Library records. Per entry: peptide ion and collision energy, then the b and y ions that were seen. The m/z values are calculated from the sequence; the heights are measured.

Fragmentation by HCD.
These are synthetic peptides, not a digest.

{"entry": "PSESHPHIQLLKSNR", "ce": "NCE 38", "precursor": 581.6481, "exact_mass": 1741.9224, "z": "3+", "ms2": {"175.119": [100, "y1"], "185.092": [61, "b2"], "314.135": [15, "b3"], "376.194": [33, "y3"], "386.672": [22, "b7^2"], "401.167": [15, "b4"], "443.214": [10, "b8^2"], "504.289": [63, "y4"], "507.244": [24, "b9^2"], "538.226": [16, "b5"], "554.833": [30, "y9^2"], "563.786": [10, "b10^2"], "603.359": [85, "y10^2"], "617.373": [53, "y5"], "715.405": [11, "y12^2"], "730.457": [39, "y6"], "823.442": [51, "y14^2"], "858.516": [62, "y7"], "971.600": [44, "y8"], "1108.659": [16, "y9"], "1205.711": [70, "y10"]}}

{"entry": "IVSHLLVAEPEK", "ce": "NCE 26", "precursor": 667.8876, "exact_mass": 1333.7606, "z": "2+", "ms2": {"147.113": [9, "y1"], "213.160": [15, "b2"], "276.155": [2, "y2"], "300.192": [3, "b3"], "373.208": [52, "y3"], "437.251": [16, "b4"], "481.787": [1, "b9^2"], "502.251": [9, "y4"], "518.295": [31, "y9^2"], "530.313": [1, "b10^2"], "550.335": [30, "b5"], "561.811": [100, "y10^2"], "573.288": [18, "y5"], "611.346": [23, "y11^2"], "663.419": [17, "b6"], "672.356": [23, "y6"], "762.487": [14, "b7"], "785.440": [39, "y7"], "833.524": [10, "b8"], "898.524": [28, "y8"], "962.567": [21, "b9"], "1035.583": [6, "y9"], "1059.620": [1, "b10"], "1122.615": [30, "y10"], "1188.662": [4, "b11"], "1221.684": [1, "y11"]}}

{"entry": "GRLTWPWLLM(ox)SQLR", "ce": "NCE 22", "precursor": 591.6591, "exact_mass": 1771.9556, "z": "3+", "ms2": {"175.119": [10, "y1"], "288.203": [8, "y2"], "307.674": [3, "b5^2"], "325.668": [8, "y5^2"], "356.200": [43, "b6^2"], "382.210": [39, "y6^2"], "416.262": [7, "y3"], "428.262": [5, "b4"], "438.752": [23, "y7^2"], "449.240": [49, "b7^2"], "503.294": [40, "y4"], "505.782": [80, "b8^2"], "562.324": [32, "b9^2"], "580.318": [37, "y9^2"], "614.341": [53, "b5"], "635.842": [18, "b10^2"], "650.329": [79, "y5"], "673.358": [3, "y10^2"], "679.358": [3, "b11^2"], "711.394": [2, "b6"], "743.387": [3, "b12^2"], "763.413": [100, "y6"], "780.424": [3, "y12^2"], "799.929": [3, "b13^2"], "876.497": [51, "y7"], "897.473": [43, "b7"], "1010.557": [30, "b8"], "1062.576": [7, "y8"], "1123.641": [3, "b9"], "1159.629": [2, "y9"]}}